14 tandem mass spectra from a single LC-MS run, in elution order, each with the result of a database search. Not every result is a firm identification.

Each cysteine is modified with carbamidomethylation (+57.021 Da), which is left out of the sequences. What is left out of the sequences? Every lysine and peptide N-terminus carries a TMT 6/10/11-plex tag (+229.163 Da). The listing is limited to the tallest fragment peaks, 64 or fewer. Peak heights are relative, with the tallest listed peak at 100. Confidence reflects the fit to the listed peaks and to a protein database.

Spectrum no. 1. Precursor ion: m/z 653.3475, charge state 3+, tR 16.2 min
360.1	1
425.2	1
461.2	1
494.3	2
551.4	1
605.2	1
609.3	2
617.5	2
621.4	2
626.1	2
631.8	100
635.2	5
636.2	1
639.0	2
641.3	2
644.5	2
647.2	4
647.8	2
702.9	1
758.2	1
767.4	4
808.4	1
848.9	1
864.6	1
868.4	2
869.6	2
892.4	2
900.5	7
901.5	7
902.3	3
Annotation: 641.3 y5+, 767.4 b10++
Putative peptide: LKASENSESEYSR (0.90)

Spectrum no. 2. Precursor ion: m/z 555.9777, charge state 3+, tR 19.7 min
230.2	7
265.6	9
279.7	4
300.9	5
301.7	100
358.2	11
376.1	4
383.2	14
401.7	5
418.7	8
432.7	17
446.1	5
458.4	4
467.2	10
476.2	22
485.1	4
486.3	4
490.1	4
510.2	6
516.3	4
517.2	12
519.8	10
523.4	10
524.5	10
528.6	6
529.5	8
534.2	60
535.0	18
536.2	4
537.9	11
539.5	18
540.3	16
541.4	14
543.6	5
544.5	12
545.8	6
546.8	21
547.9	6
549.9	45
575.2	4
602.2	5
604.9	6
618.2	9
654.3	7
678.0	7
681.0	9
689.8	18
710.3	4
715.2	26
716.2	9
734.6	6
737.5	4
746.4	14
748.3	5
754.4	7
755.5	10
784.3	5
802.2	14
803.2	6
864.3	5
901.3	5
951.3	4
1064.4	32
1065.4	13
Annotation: 301.7 b3++, 358.2 y7++ or a1+, 383.2 b4++, 401.7 y8++, 432.7 b5++, 446.1 y4+, 467.2 b6-H2O++, 476.2 b6++, 517.2 y5+, 549.9 p-H2O+++, 575.2 b8++, 602.2 b3+, 618.2 y6+, 654.3 b10++, 681.0 b11-H2O++, 689.8 b11++, 715.2 y7+, 716.2 y7+ isotope, 746.4 b12++, 748.3 b4-NH3+, 784.3 y8-H2O+, 802.2 y8+, 803.2 y8+ isotope, 864.3 b5+, 901.3 y9+, 951.3 b6+, 1064.4 y10+, 1065.4 y10+ isotope
Putative peptide: RTDYVSPTASALR (0.99)

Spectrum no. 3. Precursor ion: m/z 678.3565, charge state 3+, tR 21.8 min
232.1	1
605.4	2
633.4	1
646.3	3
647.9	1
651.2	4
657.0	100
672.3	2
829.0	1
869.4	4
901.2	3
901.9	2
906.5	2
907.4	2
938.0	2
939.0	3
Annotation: 901.9 b11++
Putative peptide: M(ox)FNGEKINYTEGR (0.90)

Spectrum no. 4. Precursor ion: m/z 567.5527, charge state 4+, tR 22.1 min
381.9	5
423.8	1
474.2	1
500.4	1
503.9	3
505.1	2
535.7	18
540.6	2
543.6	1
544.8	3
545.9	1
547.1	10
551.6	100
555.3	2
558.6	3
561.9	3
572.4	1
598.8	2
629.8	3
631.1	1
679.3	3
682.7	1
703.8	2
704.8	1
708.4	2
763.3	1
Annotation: 503.9 y4++, 598.8 y11+++, 629.8 y6++, 679.3 y7++
Putative peptide: EDAM(ox)AM(ox)VDHCLKK (0.90)

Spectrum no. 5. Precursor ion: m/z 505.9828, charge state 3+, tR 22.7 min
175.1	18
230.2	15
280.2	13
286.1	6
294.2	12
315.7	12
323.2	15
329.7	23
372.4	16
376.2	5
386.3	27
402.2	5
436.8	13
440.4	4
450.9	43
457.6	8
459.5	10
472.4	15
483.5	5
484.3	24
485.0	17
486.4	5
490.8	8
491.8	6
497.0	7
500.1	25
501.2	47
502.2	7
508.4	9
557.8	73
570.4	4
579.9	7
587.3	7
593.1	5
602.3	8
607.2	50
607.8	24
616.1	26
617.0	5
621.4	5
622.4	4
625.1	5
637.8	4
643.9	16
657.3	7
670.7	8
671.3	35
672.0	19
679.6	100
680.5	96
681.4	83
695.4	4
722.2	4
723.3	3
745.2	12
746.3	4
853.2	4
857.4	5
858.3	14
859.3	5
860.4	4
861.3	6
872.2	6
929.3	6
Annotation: 175.1 y1+, 286.1 y2-NH3+, 294.2 b1++, 329.7 b2++, 386.3 b3++, 402.2 y3+, 450.9 b4++, 500.1 p-H2O+++, 501.2 y4+, 502.2 y4+ isotope, 508.4 b5++, 557.8 b6++, 587.3 b1+, 607.2 b7++, 616.1 y5+, 617.0 y5+ isotope, 671.3 b8++, 745.2 y6+, 746.3 y6+ isotope, 858.3 y7+, 859.3 y7+ isotope, 929.3 y8+
Putative peptide: KALEDVVQR (0.99)

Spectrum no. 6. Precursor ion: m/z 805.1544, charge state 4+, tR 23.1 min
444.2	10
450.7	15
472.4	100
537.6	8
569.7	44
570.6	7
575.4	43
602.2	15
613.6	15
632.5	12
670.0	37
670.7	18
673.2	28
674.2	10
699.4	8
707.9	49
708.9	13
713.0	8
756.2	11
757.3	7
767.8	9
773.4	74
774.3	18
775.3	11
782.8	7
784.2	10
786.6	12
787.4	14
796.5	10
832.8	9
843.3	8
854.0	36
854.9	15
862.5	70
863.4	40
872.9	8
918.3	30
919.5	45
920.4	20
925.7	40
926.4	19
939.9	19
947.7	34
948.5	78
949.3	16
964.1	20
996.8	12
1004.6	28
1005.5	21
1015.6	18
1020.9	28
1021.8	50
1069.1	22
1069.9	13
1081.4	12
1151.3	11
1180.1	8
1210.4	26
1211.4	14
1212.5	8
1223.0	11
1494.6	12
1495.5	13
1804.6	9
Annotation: 444.2 b2+, 575.4 y12+++, 602.2 b4+, 613.6 y13+++, 632.5 y14+++, 670.0 y15+++, 673.2 b5+, 674.2 b5+ isotope, 707.9 y9++, 713.0 y16+++, 756.2 b6-H2O+, 786.6 y18+++, 787.4 b14-H2O++, 796.5 b14++, 843.3 b7-H2O+ or y20-H2O+++, 862.5 y12++, 872.9 y21+++, 918.3 b8+, 919.5 y13++, 925.7 y23+++, 948.5 y14++, 1004.6 y15++, 1069.1 y16++, 1081.4 b9+, 1210.4 b10+, 1211.4 b10+ isotope, 1223.0 y19++, 1494.6 b13+, 1495.5 b13+ isotope
Putative peptide: VDSAATSGYEIGNPPDYRGQSCMKR (0.99)

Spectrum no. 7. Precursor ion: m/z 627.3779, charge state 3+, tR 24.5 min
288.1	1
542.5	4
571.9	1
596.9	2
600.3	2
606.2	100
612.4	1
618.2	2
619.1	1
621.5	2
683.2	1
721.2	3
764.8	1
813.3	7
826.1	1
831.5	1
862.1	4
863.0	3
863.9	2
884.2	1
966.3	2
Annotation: 542.5 y3-H2O+, 621.5 p-H2O+++
Putative peptide: M(ox)TKEELNALK (0.60)

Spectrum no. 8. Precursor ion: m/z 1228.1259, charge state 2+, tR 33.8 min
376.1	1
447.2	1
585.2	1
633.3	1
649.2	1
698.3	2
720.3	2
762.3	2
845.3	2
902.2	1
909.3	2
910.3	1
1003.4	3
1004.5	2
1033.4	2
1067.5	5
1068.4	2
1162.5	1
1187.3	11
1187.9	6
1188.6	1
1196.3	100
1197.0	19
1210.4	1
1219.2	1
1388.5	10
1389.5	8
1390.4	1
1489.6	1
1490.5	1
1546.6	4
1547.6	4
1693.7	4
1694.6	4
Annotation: 376.1 y1+, 447.2 y2+, 633.3 y3+, 649.2 b4+, 720.3 y4+, 762.3 b5+, 909.3 b6+, 910.3 b6+ isotope, 1033.4 y7+, 1067.5 b8+, 1068.4 b8+ isotope, 1162.5 y8+, 1388.5 y10+, 1389.5 y10+ isotope, 1546.6 y12+, 1547.6 y12+ isotope, 1693.7 y13+, 1694.6 y13+ isotope
Putative peptide: M(ox)ASNIFGTPEENQASWAK (0.99)

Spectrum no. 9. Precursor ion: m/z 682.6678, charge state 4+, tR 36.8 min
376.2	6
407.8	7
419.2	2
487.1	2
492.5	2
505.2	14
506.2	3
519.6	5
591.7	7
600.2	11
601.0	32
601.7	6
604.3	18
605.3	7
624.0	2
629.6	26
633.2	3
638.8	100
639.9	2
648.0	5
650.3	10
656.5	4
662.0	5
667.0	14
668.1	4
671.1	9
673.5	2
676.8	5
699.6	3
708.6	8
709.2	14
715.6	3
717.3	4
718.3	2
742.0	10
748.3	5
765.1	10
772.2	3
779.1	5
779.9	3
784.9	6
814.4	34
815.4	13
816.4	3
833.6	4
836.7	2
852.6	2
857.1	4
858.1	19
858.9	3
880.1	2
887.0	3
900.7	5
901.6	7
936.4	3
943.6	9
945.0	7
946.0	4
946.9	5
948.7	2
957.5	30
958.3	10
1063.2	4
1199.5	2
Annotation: 376.2 y1+, 505.2 y2+, 506.2 y2+ isotope, 600.2 b8++, 601.0 b11+++, 604.3 y3+, 605.3 y3+ isotope, 638.8 b12+++, 671.1 b13+++, 717.3 y4+, 718.3 y4+ isotope, 742.0 b15+++, 765.1 y9++, 814.4 y5+, 815.4 y5+ isotope, 957.5 b12++, 1199.5 b8+
Putative peptide: LRNELQTDKPFIPLVEK (0.99)

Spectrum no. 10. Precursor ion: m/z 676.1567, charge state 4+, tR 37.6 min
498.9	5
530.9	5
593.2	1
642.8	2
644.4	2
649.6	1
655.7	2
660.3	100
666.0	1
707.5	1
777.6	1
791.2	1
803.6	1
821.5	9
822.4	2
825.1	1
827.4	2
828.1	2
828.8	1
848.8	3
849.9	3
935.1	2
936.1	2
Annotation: 530.9 y7++, 644.4 b4+, 821.5 b11++
Putative peptide: TLAEIAKVELDNM(ox)PLRGK (0.90)

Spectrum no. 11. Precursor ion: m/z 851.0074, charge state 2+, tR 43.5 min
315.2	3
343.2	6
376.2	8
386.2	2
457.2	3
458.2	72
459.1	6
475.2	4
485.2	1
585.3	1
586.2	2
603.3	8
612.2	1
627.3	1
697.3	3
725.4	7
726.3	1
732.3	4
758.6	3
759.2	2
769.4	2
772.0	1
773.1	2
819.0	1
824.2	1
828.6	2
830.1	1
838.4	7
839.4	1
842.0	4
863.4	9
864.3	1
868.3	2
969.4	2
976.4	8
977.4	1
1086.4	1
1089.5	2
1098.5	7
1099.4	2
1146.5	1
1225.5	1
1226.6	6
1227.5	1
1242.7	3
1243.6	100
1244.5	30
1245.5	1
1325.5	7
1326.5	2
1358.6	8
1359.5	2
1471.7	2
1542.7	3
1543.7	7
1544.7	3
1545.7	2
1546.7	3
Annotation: 315.2 a1+, 343.2 b1+, 376.2 y1+, 457.2 y2-H2O+, 458.2 b2+, 459.1 b2+ isotope, 475.2 y2+, 603.3 y3+, 697.3 a5+, 725.4 b5+, 726.3 b5+ isotope, 732.3 y4+, 838.4 b6+, 839.4 b6+ isotope, 842.0 p-H2O++, 863.4 y5+, 864.3 y5+ isotope, 969.4 b7+, 976.4 y6+, 977.4 y6+ isotope, 1098.5 b8+, 1099.4 b8+ isotope, 1243.6 y9+, 1244.5 y9+ isotope, 1325.5 b10+, 1326.5 b10+ isotope, 1358.6 y10+, 1359.5 y10+ isotope
Putative peptide: LDPGLIMEQVK (0.99)

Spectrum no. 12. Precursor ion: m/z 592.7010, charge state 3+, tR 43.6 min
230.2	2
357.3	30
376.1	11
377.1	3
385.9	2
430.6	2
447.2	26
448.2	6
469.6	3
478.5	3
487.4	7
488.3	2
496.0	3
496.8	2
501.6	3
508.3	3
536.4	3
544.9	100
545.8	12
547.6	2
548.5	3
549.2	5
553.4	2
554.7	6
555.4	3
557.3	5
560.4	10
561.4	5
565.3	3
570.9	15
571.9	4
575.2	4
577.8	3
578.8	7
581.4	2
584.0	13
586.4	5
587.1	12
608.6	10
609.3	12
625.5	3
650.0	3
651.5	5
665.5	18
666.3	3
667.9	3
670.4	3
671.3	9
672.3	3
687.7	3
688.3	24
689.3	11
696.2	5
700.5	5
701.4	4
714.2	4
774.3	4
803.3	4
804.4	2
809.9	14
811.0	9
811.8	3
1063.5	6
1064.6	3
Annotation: 357.3 b4++, 376.1 y1+, 377.1 y1+ isotope, 447.2 y2+, 448.2 y2+ isotope, 487.4 b6++, 544.9 b7++, 560.4 y3+, 609.3 b8++, 665.5 b9++, 670.4 y4-H2O+, 671.3 y4-NH3+, 672.3 y4-NH3+ isotope, 688.3 y4+, 689.3 y4+ isotope, 803.3 y5+, 804.4 y5+ isotope, 1063.5 y7+, 1064.6 y7+ isotope
Putative peptide: VRLDFLDQLAK (0.99)

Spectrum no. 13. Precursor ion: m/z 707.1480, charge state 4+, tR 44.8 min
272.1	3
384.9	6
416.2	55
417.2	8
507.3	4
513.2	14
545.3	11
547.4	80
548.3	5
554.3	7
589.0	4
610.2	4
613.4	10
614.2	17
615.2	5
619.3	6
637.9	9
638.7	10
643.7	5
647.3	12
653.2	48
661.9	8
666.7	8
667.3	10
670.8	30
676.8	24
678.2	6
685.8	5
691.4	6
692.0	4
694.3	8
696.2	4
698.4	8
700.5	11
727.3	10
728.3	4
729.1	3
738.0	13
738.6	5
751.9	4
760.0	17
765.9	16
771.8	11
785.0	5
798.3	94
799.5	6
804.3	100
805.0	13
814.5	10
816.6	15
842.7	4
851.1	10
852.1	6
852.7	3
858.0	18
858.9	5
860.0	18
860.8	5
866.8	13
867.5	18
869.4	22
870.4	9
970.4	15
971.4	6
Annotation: 272.1 y2+, 416.2 b2+, 417.2 b2+ isotope, 513.2 y5+, 547.4 b8++, 554.3 y11++, 614.2 y6+, 615.2 y6+ isotope, 653.2 b16+++, 666.7 b11++, 676.8 b17+++, 700.5 b18+++, 727.3 y7+, 728.3 y7+ isotope, 760.0 b12++, 771.8 y22+++ or b20+++, 798.3 y8+, 799.5 y8+ isotope, 804.3 y23+++, 814.5 b22+++, 816.6 b13++, 851.1 b14-H2O++, 858.0 y17-H2O++, 860.0 b14++, 866.8 y17++, 869.4 y9+, 870.4 y9+ isotope, 970.4 y10+, 971.4 y10+ isotope
Putative peptide: ADPVRPIDPAAWLSHTAALTGALPR (0.99)

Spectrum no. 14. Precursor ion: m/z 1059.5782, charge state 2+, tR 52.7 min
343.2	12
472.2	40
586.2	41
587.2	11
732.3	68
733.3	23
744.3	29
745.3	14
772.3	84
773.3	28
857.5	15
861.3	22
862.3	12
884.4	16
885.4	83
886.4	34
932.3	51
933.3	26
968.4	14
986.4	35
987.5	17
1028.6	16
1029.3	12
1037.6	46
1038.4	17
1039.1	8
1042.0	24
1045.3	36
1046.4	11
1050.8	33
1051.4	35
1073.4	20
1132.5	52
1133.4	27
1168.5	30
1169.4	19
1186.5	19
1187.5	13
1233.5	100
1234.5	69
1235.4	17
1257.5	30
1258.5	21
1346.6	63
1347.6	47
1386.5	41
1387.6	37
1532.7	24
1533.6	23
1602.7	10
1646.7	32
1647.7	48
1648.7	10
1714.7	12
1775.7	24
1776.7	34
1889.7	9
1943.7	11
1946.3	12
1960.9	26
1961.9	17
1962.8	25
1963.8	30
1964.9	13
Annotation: 343.2 b1+, 472.2 b2+, 586.2 b3+, 587.2 b3+ isotope, 732.3 y6+, 733.3 y6+ isotope, 744.3 a4+, 772.3 b4+, 773.3 b4+ isotope, 857.5 a5+, 861.3 y7+, 862.3 y7+ isotope, 885.4 b5+, 886.4 b5+ isotope, 932.3 y8+, 933.3 y8+ isotope, 968.4 b6-H2O+, 986.4 b6+, 987.5 b6+ isotope, 1045.3 y9+, 1046.4 y9+ isotope, 1050.8 p-H2O++, 1051.4 p-NH3++, 1073.4 b7+, 1132.5 y10+, 1133.4 y10+ isotope, 1168.5 b8-H2O+, 1169.4 b8-H2O+ isotope, 1186.5 b8+, 1187.5 b8+ isotope, 1233.5 y11+, 1234.5 y11+ isotope, 1257.5 b9+, 1258.5 b9+ isotope, 1346.6 y12+, 1347.6 y12+ isotope, 1386.5 b10+, 1387.6 b10+ isotope, 1532.7 y13+, 1533.6 y13+ isotope, 1646.7 y14+, 1714.7 b13+, 1775.7 y15+
Putative peptide: LENWITSLAESQLQTR (0.99)

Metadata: Sample source (organism): Homo sapiens. Experimental condition: material: cultured cells (cell lysate); medium: RPMI with 10% FBS. The proteins had been digested by trypsin. Spectra from Orbitrap Fusion Lumos, fragmentation method CID. The fragment scans are low resolution (about ±0.5 m/z).